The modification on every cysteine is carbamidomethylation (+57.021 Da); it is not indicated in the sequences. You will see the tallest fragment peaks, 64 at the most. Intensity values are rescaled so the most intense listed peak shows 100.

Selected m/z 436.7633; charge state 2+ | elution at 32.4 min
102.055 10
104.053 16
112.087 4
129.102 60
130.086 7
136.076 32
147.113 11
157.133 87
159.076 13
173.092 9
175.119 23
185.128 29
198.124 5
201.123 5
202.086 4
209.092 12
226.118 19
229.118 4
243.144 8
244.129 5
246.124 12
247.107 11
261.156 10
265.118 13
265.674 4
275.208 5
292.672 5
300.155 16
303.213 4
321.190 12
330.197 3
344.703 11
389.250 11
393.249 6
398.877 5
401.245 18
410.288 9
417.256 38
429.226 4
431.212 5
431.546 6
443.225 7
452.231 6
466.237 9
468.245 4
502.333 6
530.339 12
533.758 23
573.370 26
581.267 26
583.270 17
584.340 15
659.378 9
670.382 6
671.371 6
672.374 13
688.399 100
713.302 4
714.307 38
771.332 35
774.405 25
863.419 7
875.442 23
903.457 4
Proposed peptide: ALDALNKK (confidence 0.99)
Molecular formula: C38H69N11O12; Error: -0.8 ppm; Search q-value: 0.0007; Measured neutral mass: 871.512 Da
Explained peaks: 129.102 -> y1-H2O, 130.086 -> y1-NH3, 147.113 -> y1, 157.133 -> a2, 185.128 -> b2, 275.208 -> y2, 300.155 -> b3, 344.703 -> y6++, 389.250 -> y3, 401.245 -> y7++, 502.333 -> y4, 573.370 -> y5, 670.382 -> y6-H2O, 671.371 -> y6-NH3, 688.399 -> y6

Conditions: Derived from Drosophila melanogaster. Cleavage enzyme: trypsin. Analysis was carried out on Q Exactive.